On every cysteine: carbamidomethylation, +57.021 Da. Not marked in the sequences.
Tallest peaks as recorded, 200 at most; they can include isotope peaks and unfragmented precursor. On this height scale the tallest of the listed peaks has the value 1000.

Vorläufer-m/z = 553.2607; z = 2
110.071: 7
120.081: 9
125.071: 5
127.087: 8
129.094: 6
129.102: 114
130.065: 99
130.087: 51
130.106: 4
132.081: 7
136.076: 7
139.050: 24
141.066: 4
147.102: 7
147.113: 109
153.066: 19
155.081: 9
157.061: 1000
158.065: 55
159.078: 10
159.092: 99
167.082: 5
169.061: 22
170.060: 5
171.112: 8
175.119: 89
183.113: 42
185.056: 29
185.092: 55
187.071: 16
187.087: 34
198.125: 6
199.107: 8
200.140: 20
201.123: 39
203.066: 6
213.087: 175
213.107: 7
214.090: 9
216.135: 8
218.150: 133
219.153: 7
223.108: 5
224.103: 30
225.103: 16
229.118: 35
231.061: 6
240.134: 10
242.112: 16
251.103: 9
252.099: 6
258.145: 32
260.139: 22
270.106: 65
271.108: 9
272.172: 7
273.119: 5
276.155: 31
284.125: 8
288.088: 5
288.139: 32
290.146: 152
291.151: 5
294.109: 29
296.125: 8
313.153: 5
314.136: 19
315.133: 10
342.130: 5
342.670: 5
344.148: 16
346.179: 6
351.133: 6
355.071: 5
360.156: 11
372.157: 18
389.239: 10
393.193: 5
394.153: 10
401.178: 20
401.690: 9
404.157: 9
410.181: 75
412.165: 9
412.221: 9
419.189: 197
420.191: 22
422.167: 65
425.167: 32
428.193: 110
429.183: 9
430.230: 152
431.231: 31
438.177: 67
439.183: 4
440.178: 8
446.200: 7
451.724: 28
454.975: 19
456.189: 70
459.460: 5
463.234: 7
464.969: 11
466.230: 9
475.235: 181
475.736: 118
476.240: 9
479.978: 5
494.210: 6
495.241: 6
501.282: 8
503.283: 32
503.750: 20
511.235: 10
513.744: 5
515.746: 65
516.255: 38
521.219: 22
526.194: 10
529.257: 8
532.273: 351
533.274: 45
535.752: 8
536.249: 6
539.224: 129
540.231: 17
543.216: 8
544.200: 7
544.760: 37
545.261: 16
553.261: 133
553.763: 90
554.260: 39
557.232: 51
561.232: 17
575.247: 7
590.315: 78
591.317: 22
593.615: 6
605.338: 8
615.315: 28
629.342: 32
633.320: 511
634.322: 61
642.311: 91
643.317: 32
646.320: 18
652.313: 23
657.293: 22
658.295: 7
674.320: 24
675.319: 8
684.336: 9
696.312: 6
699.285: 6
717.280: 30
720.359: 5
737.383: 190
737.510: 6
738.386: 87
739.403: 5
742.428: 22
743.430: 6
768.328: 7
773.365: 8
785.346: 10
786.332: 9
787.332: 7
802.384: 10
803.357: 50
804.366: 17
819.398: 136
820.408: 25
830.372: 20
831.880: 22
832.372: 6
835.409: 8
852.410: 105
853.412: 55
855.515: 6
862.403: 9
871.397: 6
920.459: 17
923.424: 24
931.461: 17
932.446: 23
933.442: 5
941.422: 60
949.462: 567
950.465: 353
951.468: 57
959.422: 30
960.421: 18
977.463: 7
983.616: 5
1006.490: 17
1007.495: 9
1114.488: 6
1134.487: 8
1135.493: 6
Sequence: (+42.01)-GGPDFSNLEK
How sure: 99%
Calculated monoisotopic mass: 1104.5088 Da | Explained intensity: 43% | Cleavages seen: 9 of 9 | Source protein: NudC domain-containing protein 2 (NUDCD2, Q8WVJ2) | Taxon: Homo sapiens | Measured neutral mass: 1104.507 Da | Stretches of unproven order: none
Labelled peaks: 120.081 is immonium F | 129.102 is y1-H2O | 130.087 is y1-NH3 | 130.106 is y1-H2O isotope | 139.050 is b2-H2O | 147.113 is y1 | 157.061 is b2 | 158.065 is b2 isotope | 258.145 is y2-H2O | 276.155 is y2 | 351.133 is b4-H2O | 360.156 is internal PDF | 389.239 is y3 | 466.230 is y8-H2O++ | 475.235 is y8++ | 475.736 is y8++ isotope | 476.240 is y8++ 2nd isotope | 503.283 is y4 | 503.750 is y9++ | 553.261 is parent++ | 553.763 is parent++ isotope | 554.260 is parent++ 2nd isotope | 561.232 is internal PDFSN | 590.315 is y5 | 591.317 is y5 isotope | 717.280 is b7 | 720.359 is y6-NH3 | 737.383 is y6 | 738.386 is y6 isotope | 830.372 is b8 | 852.410 is y7 | 853.412 is y7 isotope | 931.461 is y8-H2O | 949.462 is y8 | 950.465 is y8 isotope | 951.468 is y8 2nd isotope | 1006.490 is y9 | 1007.495 is y9 isotope

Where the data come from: organism=Homo sapiens. The protein sample was treated with trypsin for digestion. Tandem mass spectra were obtained by HCD.